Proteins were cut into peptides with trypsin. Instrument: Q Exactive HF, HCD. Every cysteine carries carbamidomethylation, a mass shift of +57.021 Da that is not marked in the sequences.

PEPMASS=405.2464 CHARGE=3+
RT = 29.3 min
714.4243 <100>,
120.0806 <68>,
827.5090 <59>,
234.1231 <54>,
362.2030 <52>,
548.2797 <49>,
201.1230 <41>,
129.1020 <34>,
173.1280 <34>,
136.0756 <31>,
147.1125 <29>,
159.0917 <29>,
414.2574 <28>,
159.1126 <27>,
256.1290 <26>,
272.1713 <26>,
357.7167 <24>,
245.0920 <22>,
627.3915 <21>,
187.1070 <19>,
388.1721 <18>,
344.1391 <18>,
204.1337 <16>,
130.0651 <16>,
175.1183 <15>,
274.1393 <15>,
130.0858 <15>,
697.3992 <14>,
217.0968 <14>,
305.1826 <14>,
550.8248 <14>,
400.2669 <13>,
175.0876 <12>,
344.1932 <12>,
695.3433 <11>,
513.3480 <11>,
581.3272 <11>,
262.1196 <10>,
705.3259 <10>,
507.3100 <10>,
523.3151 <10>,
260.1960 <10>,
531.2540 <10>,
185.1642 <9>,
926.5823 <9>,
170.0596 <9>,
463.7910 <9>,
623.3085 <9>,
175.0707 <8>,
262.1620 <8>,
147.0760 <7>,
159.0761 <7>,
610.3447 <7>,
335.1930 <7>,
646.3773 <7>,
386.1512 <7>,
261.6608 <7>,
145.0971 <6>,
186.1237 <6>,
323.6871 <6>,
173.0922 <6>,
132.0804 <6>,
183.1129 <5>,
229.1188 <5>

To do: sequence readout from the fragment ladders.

From precursor m/z 405.2464 and charge 3+, the neutral mass comes to 1212.717 Da.

y-ion ladder, read starting at the C-terminus, from H2O plus a proton (19.018):
y1 175.1183: +156.1005 = R
y2 272.1713: +97.0530 = P
y3 400.2669: +128.0956 = K
y4 513.3480: +113.0811 = L/I
y5 627.3915: +114.0435 = N
y6 714.4243: +87.0328 = S
y7 827.5090: +113.0847 = L/I
y8 926.5823: +99.0733 = V
Subtracting the last y ion from MH+: 287.14 = a gap that may be M + R, or T + W (this step gives no order)

The steps fix <287.14>VLSNLKPR, where a mass stands for residues that they leave open. Each L may be isoleucine.

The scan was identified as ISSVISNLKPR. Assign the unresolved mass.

287.14: ISS, 287.148 by calculation
The whole peptide comes to 1212.719 Da, against 1212.717 measured.

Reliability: almost certain
Fragment matches:
ion	m/z
y1	175.12
y2	272.17
y3	400.27
y4	513.35
y5	627.39
y6	714.42
y6++	357.72
y7	827.51
y7++	414.26
y8	926.58
y8++	463.79
y9++	507.31
y10++	550.82
b2	201.12
y6-NH3	697.40
b2-H2O	183.11
a2	173.13
int(SSV-H2O)	256.13
int(SSV)	274.14